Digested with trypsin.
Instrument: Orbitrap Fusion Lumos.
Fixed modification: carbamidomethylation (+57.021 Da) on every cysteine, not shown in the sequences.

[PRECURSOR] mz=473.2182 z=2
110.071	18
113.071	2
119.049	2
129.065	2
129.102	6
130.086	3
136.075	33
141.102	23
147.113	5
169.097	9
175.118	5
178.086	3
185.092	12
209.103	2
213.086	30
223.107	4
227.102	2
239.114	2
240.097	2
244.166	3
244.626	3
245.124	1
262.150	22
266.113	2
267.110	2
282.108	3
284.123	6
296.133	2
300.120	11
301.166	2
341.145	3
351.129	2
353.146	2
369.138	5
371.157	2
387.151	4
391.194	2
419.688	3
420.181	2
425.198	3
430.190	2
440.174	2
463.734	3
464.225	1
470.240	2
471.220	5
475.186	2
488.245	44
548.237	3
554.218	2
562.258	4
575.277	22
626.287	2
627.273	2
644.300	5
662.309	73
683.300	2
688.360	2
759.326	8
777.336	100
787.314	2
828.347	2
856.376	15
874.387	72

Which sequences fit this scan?
APDSSPESR
Estimated confidence: 99%

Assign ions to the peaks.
{"y7": 777.336, "y6": 662.309, "y8": 874.387, "y4": 488.245, "int. PD": 213.086, "a2": 141.102, "y2": 262.150, "y5": 575.277, "y8-H2O": 856.376, "int. SP": 185.092, "int. PDS": 300.120, "b2": 169.097, "y7-H2O": 759.326, "b3": 284.123, "y1": 175.118, "y4-NH3": 471.220, "y6-H2O": 644.300, "int. PDSS": 387.151, "int. PDS-H2O": 282.108, "y4 2+": 244.626, "y3": 391.194, "b4-H2O": 353.146, "b3-H2O": 266.113, "b4": 371.157, "b5-H2O": 440.174, "int. PE": 227.102, "y4-H2O": 470.240, "y2-NH3": 245.124}

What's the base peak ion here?
m/z 777.336 represents y7, namely the last 7 residues (DSSPESR), charge 1+.